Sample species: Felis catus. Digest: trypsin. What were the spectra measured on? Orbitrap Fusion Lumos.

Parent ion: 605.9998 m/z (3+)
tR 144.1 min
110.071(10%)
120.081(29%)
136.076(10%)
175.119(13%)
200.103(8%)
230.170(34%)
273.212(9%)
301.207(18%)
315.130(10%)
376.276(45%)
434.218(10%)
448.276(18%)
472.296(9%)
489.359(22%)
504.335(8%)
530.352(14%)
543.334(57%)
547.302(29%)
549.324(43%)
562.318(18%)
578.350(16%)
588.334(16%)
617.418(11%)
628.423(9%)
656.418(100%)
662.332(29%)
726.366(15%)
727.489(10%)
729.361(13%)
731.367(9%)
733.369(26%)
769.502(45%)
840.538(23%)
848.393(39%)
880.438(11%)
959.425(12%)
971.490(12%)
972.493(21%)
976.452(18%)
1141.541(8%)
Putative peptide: [+229.1629]-VVDLLAQDADIVC[+57.0215]R
Confidence in the match: confident, 99%
Calculated monoisotopic mass: 1814.9763 Da
Mass error: +0.7 ppm
Explained intensity: 54%
Cleavages seen: 10 of 13
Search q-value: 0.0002
From protein: Adenylosuccinate synthetase isozyme 2 (ADSS2, A0ABI7WL55)
Location: 46-59
Precursor neutral mass: 1814.978 Da
Annotation: y1 175.119 | y3 434.218 | y4 547.302 | y5 662.332 | y6 733.369 | y7 848.393 | y8 976.452 | b3 543.334 | b4 656.418 | b5 769.502 | b6 840.538 | y8-NH3 959.425 | a4 628.423 | int. AQ 200.103 | int. AQD 315.130 | tag ion 230.170